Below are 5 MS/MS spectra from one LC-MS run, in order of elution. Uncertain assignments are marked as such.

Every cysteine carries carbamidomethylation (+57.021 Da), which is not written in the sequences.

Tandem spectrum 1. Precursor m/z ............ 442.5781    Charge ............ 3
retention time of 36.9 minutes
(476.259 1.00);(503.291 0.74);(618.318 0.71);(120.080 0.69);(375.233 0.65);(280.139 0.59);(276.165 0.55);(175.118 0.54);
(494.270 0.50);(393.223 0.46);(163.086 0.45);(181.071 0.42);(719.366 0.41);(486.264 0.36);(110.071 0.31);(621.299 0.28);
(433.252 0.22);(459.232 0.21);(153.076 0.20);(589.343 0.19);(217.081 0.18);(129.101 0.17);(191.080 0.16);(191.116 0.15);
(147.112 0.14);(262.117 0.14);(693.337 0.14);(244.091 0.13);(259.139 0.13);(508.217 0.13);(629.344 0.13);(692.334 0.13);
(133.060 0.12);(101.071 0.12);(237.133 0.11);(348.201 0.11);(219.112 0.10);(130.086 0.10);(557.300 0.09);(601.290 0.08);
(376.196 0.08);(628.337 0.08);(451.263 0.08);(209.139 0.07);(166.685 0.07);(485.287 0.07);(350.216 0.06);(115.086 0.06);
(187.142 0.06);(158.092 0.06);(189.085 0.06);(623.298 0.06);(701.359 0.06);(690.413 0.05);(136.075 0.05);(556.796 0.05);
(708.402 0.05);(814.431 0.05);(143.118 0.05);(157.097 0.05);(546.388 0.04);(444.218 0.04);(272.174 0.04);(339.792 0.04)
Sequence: (+43.01)-HVLTLTDQVTR
P(correct): 99%
Other candidates: nothing close
Molecular formula: C56H96N18O19
Calculated monoisotopic mass: 1324.7099 Da
Backbone bonds with an ion: 10 of 10
Protein: Integrin beta-3 (ITGB3, P05106)
Taxon: Homo sapiens
Ions assigned:
b4-H2O: 476.26
y4: 503.29
y5: 618.32
y3: 375.23
b2: 280.14
y2: 276.17
y1: 175.12
b4: 494.27
b3: 393.22
b1: 181.07
y6: 719.37
y4-NH3: 486.26
immonium H: 110.07
a1: 153.08
b5-H2O: 589.34
internal TD: 217.08
internal DQ: 244.09
y2-NH3: 259.14
immonium Q: 101.07
y5-NH3: 601.29
y1-NH3: 158.09
internal TD-CO: 189.09
y6-H2O: 701.36
b6: 708.40
y7-H2O: 814.43

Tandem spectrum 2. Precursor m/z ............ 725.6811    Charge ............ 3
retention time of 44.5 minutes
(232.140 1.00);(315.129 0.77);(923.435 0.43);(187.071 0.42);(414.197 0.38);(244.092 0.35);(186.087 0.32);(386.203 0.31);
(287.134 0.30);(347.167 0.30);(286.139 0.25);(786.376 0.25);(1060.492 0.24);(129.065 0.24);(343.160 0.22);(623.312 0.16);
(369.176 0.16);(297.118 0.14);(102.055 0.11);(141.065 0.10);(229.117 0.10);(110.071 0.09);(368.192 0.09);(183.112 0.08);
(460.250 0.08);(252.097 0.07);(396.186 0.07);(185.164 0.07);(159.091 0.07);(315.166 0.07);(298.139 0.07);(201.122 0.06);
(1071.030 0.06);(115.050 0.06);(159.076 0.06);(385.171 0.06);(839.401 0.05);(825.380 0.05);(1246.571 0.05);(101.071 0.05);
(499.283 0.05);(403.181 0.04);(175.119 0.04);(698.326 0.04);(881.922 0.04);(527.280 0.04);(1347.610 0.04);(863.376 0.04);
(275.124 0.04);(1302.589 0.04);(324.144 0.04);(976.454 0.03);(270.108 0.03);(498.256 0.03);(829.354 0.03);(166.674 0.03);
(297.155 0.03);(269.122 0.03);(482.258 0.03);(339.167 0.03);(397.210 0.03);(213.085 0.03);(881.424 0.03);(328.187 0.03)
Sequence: AGGEVIDSVTWHHYYLN(+0.98)GR
P(correct): 99%
Other candidates: nothing close
Molecular formula: C98H139N27O30
Calculated monoisotopic mass: 2174.0181 Da
Backbone bonds with an ion: 15 of 18
Protein: Heparanase (HPSE, Q9Y251)
Taxon: Homo sapiens
Ions assigned:
y2: 232.14
b4: 315.13
y7: 923.44
internal GE: 187.07
b5: 414.20
internal GGE: 244.09
b3: 186.09
a5: 386.20
a4: 287.13
y3: 347.17
internal GEV: 286.14
y6: 786.38
y8: 1060.49
b2: 129.07
internal GGEV: 343.16
y5: 623.31
b4-H2O: 297.12
immonium E: 102.06
internal EV: 229.12
immonium H: 110.07
internal VT-H2O: 183.11
y4: 460.25
b5-H2O: 396.19
immonium W: 159.09
internal VT: 201.12
internal GG: 115.05
internal GE-CO: 159.08
y9: 1246.57
a2: 101.07
a6: 499.28
internal DSVT: 403.18
y1: 175.12
y14²⁺ isotope: 881.92
b6: 527.28
y10: 1347.61
internal HH: 275.12
internal WH: 324.14
y14²⁺: 881.42
internal VID: 328.19

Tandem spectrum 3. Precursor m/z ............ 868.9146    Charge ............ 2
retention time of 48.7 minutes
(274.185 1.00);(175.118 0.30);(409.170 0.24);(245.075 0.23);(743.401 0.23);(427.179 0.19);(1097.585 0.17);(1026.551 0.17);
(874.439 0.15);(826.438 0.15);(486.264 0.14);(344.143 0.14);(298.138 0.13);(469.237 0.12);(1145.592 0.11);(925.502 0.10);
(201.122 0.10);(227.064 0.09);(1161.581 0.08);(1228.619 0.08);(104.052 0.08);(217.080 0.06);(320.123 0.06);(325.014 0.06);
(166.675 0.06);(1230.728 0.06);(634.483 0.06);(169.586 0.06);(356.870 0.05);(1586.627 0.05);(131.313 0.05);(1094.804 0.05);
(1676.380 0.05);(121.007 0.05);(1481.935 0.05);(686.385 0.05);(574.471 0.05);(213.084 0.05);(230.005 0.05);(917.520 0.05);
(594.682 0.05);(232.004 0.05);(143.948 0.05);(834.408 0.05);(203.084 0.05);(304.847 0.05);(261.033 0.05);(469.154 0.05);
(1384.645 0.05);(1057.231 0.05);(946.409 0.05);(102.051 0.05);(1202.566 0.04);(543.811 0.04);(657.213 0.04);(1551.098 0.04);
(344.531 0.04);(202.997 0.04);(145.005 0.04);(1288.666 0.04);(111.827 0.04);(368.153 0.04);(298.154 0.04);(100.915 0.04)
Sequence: EDVTM(+15.99)ATVMGSLPDVR
P(correct): 98%
Other candidates: nothing close
Molecular formula: C71H121N19O27S2
Calculated monoisotopic mass: 1735.8121 Da
Backbone bonds with an ion: 9 of 15
Protein: Polyunsaturated fatty acid lipoxygenase ALOX12 (ALOX12, P18054)
Taxon: Homo sapiens
Ions assigned:
y2: 274.19
y1: 175.12
b2: 245.08
y7: 743.40
b4-H2O: 427.18
y8: 874.44
y4: 486.26
b3: 344.14
y4-NH3: 469.24
y11: 1145.59
internal VT: 201.12
b2-H2O: 227.06
y12-CH4SO: 1228.62
immonium M: 104.05
a2: 217.08
internal TM(+15.99)A: 320.12
y6: 686.39
internal PD: 213.08

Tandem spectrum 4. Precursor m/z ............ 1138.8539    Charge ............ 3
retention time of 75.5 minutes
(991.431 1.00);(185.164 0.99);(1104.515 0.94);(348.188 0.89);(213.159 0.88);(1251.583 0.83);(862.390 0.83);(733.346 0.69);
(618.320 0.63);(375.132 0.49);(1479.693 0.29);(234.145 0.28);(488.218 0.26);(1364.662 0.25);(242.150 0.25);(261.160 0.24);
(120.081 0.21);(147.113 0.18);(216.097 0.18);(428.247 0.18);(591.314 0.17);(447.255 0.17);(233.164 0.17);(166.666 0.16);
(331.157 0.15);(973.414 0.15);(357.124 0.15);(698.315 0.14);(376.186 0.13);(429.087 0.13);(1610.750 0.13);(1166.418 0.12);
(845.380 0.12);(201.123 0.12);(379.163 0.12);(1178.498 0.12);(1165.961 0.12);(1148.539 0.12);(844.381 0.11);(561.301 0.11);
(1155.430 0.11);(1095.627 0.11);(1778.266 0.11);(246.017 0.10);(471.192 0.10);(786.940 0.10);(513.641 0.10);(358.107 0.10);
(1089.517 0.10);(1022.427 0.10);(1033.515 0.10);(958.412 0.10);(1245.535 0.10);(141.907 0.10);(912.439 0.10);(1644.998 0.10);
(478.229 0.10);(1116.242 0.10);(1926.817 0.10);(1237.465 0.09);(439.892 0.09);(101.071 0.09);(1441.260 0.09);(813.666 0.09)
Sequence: IVTNYFSAHDNDAN(+0.98)LQMDIFLEEDGNVNSK
P(correct): 45%
Other candidates: IVTNYFSAHDN(+0.98)DANLQMDIFLEEDGNVNSK (prob. 30%); IVTNYFSAHDNDANLQ(+0.98)MDIFLEEDGNVNSK (prob. 20%); IVTNYFSAHDNDANLQMDIFLEEDGNVNSK via the M+1 peak (prob. 5%)
Protein: Coagulation factor XIII A chain (F13A1, P00488)
Taxon: Homo sapiens
Ions assigned for the first candidate:
y9: 991.43
a2: 185.16
y10: 1104.52
y3: 348.19
b2: 213.16
y11: 1251.58
y8: 862.39
y7: 733.35
y6: 618.32
internal QMD: 375.13
y13: 1479.69
y2: 234.15
internal N(+0.98)LQM: 488.22
y12: 1364.66
internal LQ: 242.15
internal IF: 261.16
immonium F: 120.08
y1: 147.11
internal TN: 216.10
b4: 428.25
b5: 591.31
y4: 447.26
internal IF-CO: 233.16
y3-NH3: 331.16
y9-H2O: 973.41
internal DIF: 376.19
y8-H2O isotope: 845.38
internal VT: 201.12
internal TNY: 379.16
b10: 1148.54
y8-H2O: 844.38
y5: 561.30
b9: 1033.52
internal VTNY: 478.23
immonium Q: 101.07

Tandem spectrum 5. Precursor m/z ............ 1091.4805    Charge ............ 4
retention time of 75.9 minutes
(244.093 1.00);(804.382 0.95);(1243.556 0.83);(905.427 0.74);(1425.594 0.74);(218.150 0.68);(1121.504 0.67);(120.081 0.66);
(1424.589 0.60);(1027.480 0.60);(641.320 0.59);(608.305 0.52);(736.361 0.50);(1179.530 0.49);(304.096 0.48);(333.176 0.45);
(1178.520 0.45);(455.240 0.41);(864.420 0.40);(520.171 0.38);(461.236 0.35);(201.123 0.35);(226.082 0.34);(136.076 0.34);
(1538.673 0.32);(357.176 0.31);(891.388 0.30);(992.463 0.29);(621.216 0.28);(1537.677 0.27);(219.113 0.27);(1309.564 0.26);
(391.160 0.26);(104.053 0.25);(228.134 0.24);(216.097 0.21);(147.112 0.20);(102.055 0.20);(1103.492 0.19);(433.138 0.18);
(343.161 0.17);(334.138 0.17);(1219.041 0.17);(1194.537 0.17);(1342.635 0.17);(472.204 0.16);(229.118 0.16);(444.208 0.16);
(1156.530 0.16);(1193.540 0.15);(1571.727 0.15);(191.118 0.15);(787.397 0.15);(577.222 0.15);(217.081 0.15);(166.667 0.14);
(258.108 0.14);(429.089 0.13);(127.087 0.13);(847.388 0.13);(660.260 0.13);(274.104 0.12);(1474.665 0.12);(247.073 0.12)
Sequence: AFVHWYTSEGMDIN(+0.98)EFGEAENNIHDLVSEYQQFQDAK
P(correct): 35%
Other candidates: AFVHWYTSEGMDINEFGEAENN(+0.98)IHDLVSEYQQFQDAK (prob. 30%); AFVHWYTSEGMDINEFGEAEN(+0.98)NIHDLVSEYQQFQDAK (prob. 25%); AFVHWYTSEGMDINEFGEAENNIHDLVSEYQQFQDAK via the M+1 peak (prob. 10%)
Protein: Tubulin beta-1 chain (TUBB1, Q9H4B7)
Taxon: Homo sapiens
Ions assigned for the first candidate:
internal EN: 244.09
b6: 804.38
y10: 1243.56
b7: 905.43
b12 isotope: 1425.59
y2: 218.15
b9: 1121.50
immonium F: 120.08
b12: 1424.59
y8: 1027.48
b5: 641.32
y5: 608.31
y6: 736.36
b10 isotope: 1179.53
internal GMD: 304.10
y3: 333.18
b10: 1178.52
b4: 455.24
y7: 864.42
y4: 461.24
y2-NH3: 201.12
internal EN-H2O: 226.08
immonium Y: 136.08
b13 isotope: 1538.67
b8: 992.46
b13: 1537.68
b2: 219.11
b11: 1309.56
internal FQD: 391.16
immonium M: 104.05
internal NI: 228.13
internal EN-CO: 216.10
y1: 147.11
immonium E: 102.06
b9-H2O: 1103.49
internal EGMD: 433.14
internal EFG: 334.14
y11: 1342.64
internal DI: 229.12
y4-NH3: 444.21
y9: 1156.53
a2: 191.12
internal SE: 217.08
internal GEA: 258.11
y7-NH3: 847.39
internal SEG: 274.10
internal MD: 247.07

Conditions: The sample was sourced from Homo sapiens. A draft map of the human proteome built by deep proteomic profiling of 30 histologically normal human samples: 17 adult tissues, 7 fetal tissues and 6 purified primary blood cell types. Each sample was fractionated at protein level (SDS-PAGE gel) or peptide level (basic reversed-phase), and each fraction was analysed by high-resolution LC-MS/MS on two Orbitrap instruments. Sample conditions: clinical group: histologically normal; time: adult; material: platelets; extract: basic reversed-phase peptide fractionation; method: basic reversed-phase fractionation, LTQ Orbitrap Velos; fraction: 12. Proteins were proteolysed with trypsin. Method used for fragmentation: HCD.